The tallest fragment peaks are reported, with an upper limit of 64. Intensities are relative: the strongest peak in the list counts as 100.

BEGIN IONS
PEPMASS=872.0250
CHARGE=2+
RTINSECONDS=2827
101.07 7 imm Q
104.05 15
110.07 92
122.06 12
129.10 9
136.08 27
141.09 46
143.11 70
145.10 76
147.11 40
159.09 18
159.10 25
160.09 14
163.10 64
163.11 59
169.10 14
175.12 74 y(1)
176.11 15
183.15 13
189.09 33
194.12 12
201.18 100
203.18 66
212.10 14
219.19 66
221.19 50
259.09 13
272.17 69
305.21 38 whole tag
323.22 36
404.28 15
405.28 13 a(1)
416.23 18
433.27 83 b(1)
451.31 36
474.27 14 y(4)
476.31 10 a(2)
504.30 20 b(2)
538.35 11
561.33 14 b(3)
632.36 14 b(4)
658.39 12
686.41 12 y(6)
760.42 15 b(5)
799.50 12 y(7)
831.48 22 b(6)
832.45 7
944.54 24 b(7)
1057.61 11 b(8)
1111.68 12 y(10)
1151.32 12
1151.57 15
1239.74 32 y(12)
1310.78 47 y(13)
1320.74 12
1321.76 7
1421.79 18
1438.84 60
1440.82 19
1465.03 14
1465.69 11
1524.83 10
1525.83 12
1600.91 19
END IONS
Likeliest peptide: [+304.2054]-QAGAQALILVGLER (99%)
Molecular formula: C70[13C]7H135N22[15N]O22
Mass error: -0.2 ppm
Bond coverage: 10 of 13
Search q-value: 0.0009
Measured neutral mass: 1742.035 Da

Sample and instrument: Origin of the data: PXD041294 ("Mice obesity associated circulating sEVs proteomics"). Conditions of this sample: organism: Mus musculus; strain: C57BL/6; material: circulating small extracellular vesicles from blood; extract: ultracentrifugation-purified small extracellular vesicles, tryptic peptides; diet: control diet and high fat diet samples mixed (iTRAQ). The digesting enzyme was trypsin. The spectra were recorded on Q Exactive.